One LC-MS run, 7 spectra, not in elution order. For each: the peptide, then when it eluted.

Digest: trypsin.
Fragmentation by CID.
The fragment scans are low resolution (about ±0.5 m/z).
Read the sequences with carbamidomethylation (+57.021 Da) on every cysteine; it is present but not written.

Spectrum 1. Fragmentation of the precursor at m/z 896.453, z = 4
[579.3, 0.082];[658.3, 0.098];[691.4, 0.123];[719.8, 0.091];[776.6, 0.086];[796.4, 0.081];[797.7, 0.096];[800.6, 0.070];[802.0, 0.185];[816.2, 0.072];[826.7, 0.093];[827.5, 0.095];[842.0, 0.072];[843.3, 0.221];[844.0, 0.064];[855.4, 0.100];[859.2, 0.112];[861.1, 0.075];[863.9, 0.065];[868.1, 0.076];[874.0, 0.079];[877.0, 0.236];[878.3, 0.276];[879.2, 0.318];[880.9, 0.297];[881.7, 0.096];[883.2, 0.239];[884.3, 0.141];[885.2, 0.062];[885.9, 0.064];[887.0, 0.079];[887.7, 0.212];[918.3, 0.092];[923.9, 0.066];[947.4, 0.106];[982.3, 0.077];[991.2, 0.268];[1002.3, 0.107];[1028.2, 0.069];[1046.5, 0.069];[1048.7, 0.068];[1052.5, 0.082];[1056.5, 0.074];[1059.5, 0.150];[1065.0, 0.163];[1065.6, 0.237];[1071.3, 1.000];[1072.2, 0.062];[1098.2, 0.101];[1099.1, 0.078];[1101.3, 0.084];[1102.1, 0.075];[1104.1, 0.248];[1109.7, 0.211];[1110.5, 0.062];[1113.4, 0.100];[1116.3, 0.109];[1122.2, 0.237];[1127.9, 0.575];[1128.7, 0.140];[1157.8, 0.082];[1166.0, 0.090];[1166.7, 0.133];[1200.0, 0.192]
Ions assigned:
- 658.3: y6
- 776.6: y14 2+
- 796.4: b9-H2O
- 802.0: b16 2+
- 859.2: b17 2+
- 991.2: y18 2+
- 1071.3: y30 3+
- 1127.9: y32 3+
Proposed peptides:
- TTAVGAEIAHSFSSNENTITIGTQHELDPLTTVK - 99%
tR = 68.7 min

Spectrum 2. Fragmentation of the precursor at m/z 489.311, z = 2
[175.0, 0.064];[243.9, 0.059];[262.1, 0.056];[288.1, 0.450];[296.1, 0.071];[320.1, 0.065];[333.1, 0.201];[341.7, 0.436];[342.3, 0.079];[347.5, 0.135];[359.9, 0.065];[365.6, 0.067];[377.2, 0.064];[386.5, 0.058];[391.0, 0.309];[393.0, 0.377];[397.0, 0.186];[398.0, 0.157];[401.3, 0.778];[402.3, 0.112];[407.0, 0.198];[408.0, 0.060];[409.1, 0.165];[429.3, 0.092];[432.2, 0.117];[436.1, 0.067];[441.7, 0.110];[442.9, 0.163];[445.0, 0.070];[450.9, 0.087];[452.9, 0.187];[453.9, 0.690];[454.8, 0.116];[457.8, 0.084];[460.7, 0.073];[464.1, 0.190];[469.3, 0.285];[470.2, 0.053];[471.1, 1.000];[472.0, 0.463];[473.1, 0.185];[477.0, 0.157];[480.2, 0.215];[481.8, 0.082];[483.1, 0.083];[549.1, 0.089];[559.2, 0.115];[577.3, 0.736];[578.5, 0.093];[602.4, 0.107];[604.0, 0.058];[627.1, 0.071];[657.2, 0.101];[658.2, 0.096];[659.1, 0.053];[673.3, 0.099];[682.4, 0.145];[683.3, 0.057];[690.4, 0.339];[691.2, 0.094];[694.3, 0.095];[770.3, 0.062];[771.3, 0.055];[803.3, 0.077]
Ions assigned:
- 175.0: y1
- 288.1: y2
- 296.1: b3
- 341.7: y6 2+
- 377.2: y7 2+
- 393.0: b4
- 401.3: y3
- 402.3: y3 13C
- 464.1: b5
- 480.2: p-H2O 2+
- 559.2: b6-H2O
- 577.3: b6
- 578.5: b6 13C
- 673.3: b7-NH3
- 682.4: y6
- 683.3: y6 13C
- 690.4: b7
- 691.2: b7 13C
- 803.3: b8
Proposed peptides:
- (pyro)-QIAPALLLR - 99%
tR = 78.1 min

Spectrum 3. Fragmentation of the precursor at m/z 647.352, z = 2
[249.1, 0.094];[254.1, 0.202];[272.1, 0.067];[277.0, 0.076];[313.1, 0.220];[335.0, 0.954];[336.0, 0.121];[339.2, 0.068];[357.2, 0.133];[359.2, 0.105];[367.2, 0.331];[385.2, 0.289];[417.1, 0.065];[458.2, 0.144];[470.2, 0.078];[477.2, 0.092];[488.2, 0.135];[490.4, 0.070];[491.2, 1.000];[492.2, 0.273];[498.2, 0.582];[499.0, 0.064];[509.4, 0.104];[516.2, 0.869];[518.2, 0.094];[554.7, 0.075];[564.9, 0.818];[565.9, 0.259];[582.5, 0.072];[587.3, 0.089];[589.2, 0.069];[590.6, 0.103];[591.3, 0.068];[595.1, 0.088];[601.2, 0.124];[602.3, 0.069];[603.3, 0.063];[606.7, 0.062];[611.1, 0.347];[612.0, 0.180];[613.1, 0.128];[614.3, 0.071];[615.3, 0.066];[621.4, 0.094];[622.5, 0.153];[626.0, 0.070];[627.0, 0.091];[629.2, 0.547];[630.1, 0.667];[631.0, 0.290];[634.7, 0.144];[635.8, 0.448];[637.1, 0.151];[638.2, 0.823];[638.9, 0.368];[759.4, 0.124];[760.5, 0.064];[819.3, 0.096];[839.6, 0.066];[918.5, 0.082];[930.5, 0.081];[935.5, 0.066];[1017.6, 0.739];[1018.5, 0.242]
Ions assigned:
- 249.1: a2
- 277.0: b2
- 359.2: y3
- 458.2: y4
- 509.4: y10 2+
- 518.2: b5-NH3
- 589.2: y5
- 638.2: p-H2O 2+
- 759.4: y7
- 760.5: y7 13C
- 819.3: b8-NH3
- 918.5: b9-NH3
- 930.5: y9
- 935.5: b9
- 1017.6: y10
- 1018.5: y10 13C
Proposed peptides:
- LYSGNLGMVALR - 99%
tR = 56.7 min

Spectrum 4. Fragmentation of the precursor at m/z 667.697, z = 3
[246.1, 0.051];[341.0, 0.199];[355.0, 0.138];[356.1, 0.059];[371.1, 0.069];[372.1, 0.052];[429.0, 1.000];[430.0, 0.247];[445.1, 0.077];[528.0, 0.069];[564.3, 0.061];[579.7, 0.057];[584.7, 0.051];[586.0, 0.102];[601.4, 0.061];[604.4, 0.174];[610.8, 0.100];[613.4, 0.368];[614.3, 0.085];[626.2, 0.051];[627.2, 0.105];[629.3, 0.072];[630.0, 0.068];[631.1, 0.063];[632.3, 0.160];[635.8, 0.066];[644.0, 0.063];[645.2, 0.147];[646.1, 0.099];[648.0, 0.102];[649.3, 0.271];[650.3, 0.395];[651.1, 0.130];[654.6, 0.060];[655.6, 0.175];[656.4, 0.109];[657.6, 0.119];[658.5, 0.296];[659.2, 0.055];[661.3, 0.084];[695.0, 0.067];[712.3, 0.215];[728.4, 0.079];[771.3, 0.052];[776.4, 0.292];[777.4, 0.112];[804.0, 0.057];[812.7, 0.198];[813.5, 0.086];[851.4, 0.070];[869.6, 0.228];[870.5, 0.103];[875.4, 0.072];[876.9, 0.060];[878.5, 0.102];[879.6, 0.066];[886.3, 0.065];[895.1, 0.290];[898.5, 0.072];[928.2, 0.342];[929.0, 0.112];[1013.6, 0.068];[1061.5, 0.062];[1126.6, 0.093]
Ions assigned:
- 246.1: y2
- 604.4: y6
- 613.4: b6 or b12 2+
- 645.2: y13 2+
- 661.3: y7
- 695.0: y14 2+
- 712.3: b7
- 776.4: y8
- 777.4: y8 13C
- 851.4: y17 2+
- 869.6: b18-H2O 2+
- 875.4: y9
- 878.5: b18 2+
- 895.1: y18 2+
- 898.5: b9
- 928.2: b19 2+
- 1013.6: b10
- 1126.6: b11
Proposed peptides:
- LVSPSEVSVDLVDGGSTIVK - 99%
tR = 70.0 min

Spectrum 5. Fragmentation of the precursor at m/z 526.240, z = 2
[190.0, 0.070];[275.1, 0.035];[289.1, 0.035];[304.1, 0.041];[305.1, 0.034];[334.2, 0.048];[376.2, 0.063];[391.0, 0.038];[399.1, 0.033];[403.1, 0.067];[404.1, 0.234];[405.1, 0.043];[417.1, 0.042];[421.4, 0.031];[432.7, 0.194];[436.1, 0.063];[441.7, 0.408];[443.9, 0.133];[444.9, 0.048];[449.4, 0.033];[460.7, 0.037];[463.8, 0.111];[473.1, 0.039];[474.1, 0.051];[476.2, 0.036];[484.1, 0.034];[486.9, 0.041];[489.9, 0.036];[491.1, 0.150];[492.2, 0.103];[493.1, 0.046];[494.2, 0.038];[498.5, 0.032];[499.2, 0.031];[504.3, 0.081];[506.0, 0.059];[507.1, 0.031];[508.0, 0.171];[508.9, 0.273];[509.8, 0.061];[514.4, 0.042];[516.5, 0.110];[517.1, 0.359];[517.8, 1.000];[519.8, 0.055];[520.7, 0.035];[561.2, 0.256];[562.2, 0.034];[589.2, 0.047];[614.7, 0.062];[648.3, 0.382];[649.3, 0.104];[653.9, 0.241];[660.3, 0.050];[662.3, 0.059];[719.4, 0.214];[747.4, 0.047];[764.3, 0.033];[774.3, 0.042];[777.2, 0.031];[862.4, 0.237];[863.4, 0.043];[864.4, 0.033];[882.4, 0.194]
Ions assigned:
- 190.0: b1
- 275.1: y3
- 305.1: b2
- 376.2: a3
- 403.1: y5
- 404.1: b3
- 405.1: b3 13C
- 473.1: b4-H2O
- 491.1: b4
- 504.3: y6
- 517.1: p-H2O 2+
- 561.2: y7
- 562.2: y7 13C
- 648.3: y8
- 649.3: b6
- 747.4: y9
- 777.2: b8
- 862.4: y10
- 863.4: y10 13C
Proposed peptides:
- (ac)-M(ox)DVSGTGAGAK - 99%
tR = 35.1 min

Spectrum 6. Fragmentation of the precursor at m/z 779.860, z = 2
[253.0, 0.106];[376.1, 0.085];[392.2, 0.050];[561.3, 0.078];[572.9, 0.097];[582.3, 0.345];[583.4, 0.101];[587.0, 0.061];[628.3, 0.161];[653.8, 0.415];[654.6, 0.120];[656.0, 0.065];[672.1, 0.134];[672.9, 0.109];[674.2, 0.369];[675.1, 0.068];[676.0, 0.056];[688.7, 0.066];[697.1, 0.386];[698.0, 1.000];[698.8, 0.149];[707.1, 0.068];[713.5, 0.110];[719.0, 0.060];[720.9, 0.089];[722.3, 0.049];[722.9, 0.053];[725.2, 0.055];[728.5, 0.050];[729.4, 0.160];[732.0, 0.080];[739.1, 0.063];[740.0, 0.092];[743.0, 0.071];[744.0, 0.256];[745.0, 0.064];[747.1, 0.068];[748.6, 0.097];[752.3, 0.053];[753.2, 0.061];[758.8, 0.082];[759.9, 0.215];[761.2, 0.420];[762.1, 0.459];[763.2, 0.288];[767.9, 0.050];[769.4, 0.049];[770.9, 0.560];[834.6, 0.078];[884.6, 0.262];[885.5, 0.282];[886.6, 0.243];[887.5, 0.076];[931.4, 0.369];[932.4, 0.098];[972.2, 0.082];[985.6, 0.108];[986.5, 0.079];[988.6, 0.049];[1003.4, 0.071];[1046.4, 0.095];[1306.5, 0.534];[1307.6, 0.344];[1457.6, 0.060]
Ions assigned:
- 253.0: b2
- 561.3: y5
- 628.3: b5
- 653.8: y12 2+
- 707.1: b6-H2O
- 713.5: y13-H2O 2+
- 722.3: y13 2+
- 725.2: b6
- 770.9: p-H2O 2+
- 931.4: y9
- 932.4: y9 13C
- 1046.4: y10
- 1306.5: y12
- 1307.6: y12 13C
Proposed peptides:
- DHPYDPASDSVLSR - 99%
tR = 39.8 min

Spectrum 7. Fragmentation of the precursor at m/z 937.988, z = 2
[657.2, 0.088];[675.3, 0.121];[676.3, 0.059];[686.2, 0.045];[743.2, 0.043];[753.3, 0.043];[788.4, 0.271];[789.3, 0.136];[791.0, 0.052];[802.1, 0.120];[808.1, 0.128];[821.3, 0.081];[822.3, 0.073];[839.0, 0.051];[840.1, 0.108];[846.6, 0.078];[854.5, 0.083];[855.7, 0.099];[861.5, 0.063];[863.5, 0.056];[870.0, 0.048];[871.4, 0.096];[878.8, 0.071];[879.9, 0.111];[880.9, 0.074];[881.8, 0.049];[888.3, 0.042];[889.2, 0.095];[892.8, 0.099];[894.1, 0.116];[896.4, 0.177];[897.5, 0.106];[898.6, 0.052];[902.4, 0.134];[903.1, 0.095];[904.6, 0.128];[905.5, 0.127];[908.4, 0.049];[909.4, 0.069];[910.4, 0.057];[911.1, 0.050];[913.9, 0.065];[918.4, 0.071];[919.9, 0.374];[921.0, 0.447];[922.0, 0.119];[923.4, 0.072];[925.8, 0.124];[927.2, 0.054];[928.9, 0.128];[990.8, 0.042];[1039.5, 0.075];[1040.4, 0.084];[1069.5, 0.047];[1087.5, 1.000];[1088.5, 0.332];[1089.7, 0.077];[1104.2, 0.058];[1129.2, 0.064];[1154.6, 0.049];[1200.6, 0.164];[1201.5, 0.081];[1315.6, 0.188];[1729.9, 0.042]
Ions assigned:
- 657.2: b6-H2O
- 675.3: b6 or y6
- 743.2: y14 2+
- 788.4: b7
- 789.3: b7 13C
- 808.1: y15 2+
- 861.5: y8
- 928.9: p-H2O 2+
- 1069.5: y10-H2O
- 1087.5: y10
- 1088.5: y10 13C
- 1200.6: y11
- 1201.5: y11 13C
- 1315.6: y12
Proposed peptides:
- FIEGLDLPEDAQSSLLK - 99%
tR = 74.0 min